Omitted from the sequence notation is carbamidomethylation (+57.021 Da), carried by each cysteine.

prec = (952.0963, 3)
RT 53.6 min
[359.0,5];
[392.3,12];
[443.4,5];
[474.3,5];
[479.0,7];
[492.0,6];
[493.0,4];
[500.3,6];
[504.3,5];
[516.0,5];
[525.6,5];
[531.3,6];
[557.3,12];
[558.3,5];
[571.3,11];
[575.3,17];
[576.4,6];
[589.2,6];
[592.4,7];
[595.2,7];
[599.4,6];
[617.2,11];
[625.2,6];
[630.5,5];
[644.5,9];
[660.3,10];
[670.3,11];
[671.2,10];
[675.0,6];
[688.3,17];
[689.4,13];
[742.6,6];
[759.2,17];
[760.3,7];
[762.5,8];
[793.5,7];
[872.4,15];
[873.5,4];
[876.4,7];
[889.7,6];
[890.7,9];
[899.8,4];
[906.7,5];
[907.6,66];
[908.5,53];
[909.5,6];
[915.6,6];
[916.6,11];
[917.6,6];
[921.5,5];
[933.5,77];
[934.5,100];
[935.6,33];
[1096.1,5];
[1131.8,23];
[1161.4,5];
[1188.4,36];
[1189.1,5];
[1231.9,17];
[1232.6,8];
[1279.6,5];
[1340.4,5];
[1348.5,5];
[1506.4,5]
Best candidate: NADNPDFTFEQVQCPSELVAISGCR (90%)
Precursor error: -1.0 ppm | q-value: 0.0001 | Stretches of unproven order: N1-Q11, V12-Q13, C14-L18, V19-A20, I21-S22, G23-R25
Ion assignments: 392.3 is y3, 575.3 is y5-17, 576.4 is y5-17 M+1, 592.4 is y5, 675.0 is y12(2+), 762.5 is y7, 1131.8 is b20(2+), 1188.4 is b21(2+) or y11, 1231.9 is b22(2+), 1279.6 is b11, 1348.5 is y12

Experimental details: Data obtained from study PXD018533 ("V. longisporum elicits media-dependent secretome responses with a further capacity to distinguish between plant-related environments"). Organism(s): Verticillium longisporum. Recorded for this sample: strain: Vl43; material: culture supernatant (exoproteome); medium: simulated xylem medium; time: 4 days in test medium after 4 days pre-culture. Proteins were digested with trypsin. Run on LTQ Orbitrap Velos, fragmented with CID. Expect fragment mass errors of up to 0.5 m/z.